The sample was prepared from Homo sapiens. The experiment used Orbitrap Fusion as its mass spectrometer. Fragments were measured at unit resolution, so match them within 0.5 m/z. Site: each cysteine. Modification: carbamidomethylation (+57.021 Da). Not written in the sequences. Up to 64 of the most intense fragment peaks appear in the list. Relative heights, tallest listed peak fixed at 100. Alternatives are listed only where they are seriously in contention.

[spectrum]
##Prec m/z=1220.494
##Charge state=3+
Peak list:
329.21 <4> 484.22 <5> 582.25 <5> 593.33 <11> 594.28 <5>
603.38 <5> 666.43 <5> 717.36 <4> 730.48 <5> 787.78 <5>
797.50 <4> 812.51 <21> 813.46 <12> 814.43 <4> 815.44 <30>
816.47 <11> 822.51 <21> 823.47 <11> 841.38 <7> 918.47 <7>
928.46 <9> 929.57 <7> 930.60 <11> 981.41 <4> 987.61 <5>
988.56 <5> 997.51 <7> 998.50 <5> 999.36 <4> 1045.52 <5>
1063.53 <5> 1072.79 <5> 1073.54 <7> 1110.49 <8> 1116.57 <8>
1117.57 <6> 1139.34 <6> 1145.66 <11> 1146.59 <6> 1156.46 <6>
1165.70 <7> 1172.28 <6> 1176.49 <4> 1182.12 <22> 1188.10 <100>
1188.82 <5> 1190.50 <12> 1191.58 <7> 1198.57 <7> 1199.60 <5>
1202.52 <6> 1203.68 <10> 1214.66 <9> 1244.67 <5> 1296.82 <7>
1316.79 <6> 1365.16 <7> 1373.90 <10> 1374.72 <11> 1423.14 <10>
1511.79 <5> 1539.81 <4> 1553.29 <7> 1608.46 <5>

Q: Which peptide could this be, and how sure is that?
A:
* KAEQGS[Phospho]EEEGEGEEEEEEGGESKADDPYAHLSK | 95%

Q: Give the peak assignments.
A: 484.22 (y4) | 666.43 (y12++) | 797.50 (y7-H2O) | 815.44 (y7) | 816.47 (y7 13C) | 841.38 (b8-H3PO4) | 930.60 (y8) | 1045.52 (y9) | 1116.57 (y10) | 1117.57 (y10 13C) | 1188.10 (prec-H3PO4+++) | 1203.68 (y22++) | 1214.66 (prec-H2O+++) | 1244.67 (y11) | 1296.82 (y24++) | 1316.79 (b25-H3PO4++) | 1373.90 (b26-H3PO4++) | 1423.14 (b26++) | 1539.81 (b29-H3PO4++) | 1608.46 (b30-H3PO4++)

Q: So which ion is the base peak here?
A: It is prec-H3PO4+++ at m/z 1188.10: the whole peptide after loss of phosphoric acid.